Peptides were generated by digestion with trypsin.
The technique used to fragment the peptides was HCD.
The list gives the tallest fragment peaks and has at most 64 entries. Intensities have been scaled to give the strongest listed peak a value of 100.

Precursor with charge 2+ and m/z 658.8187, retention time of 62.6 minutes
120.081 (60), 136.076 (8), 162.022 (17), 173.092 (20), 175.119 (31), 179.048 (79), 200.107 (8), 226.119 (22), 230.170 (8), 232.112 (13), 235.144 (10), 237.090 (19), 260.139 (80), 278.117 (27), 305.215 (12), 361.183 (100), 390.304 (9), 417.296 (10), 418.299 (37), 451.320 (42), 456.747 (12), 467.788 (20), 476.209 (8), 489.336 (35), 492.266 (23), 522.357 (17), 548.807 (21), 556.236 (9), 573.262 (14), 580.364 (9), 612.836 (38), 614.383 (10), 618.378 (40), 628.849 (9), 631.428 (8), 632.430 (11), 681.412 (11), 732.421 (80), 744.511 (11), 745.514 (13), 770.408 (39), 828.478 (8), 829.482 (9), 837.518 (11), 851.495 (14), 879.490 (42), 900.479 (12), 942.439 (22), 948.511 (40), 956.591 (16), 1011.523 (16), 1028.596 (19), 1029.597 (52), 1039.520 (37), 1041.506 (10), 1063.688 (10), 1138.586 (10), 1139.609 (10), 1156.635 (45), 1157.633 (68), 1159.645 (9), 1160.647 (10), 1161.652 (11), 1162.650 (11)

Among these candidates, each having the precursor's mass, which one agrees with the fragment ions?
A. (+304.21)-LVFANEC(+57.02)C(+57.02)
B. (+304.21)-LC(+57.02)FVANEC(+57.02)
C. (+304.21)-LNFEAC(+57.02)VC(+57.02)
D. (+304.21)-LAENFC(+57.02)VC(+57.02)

Which one? D, (+304.21)-LAENFC(+57.02)VC(+57.02).

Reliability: 99%
Marked peaks:
120.081 imm(F)
179.048 y1
278.117 y2
305.215 intact tag
390.304 a1
418.299 b1
489.336 b2
618.378 b3
732.421 b4
851.495 a5
879.490 b5
1011.523 a6
1039.520 b6
1138.586 b7